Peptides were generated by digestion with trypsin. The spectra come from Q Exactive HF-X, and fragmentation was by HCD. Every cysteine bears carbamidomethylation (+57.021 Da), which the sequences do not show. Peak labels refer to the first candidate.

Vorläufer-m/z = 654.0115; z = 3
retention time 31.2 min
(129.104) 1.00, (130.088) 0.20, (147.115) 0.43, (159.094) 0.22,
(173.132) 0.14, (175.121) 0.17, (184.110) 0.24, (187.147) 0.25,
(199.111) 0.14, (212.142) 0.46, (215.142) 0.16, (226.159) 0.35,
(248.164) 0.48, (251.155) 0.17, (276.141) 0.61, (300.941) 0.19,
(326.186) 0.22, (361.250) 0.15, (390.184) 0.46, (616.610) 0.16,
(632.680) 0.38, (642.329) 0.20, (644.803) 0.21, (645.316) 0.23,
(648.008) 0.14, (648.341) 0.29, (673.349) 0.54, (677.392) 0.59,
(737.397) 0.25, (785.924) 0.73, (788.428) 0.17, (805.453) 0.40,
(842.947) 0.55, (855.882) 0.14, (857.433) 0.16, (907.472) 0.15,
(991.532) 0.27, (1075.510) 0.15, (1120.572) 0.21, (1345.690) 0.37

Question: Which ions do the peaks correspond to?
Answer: y1-18 at 129.104, y1-17 at 130.088, y1 at 147.115, imm W at 159.094, internal-LT-28 at 187.147, b2-64 at 212.142, internal-LT at 215.142, internal-PK at 226.159, y2 at 248.164, b2 at 276.141, b3-64 at 326.186, y3 at 361.250, b3 at 390.184, precursor-64(3+) at 632.680, precursor-18(3+) at 648.008, precursor-17(3+) at 648.341, y11(2+) at 673.349, y6 at 677.392, y12(2+) at 737.397, y13(2+) at 785.924, y7-17 at 788.428, y7 at 805.453, y14(2+) at 842.947, y8 at 991.532, y9 at 1120.572, y11 at 1345.690

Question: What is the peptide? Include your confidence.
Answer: M[+15.9949]KNPKPQEWQSTQLTK
ID confidence: almost certain, 99%

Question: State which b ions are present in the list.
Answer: b2 and b3.

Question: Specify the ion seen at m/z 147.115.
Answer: Ion y1 is the peak at m/z 147.115: the last residue (K), charge 1+.

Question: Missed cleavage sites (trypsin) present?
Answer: Cleavage was missed after K2, for a total of 1.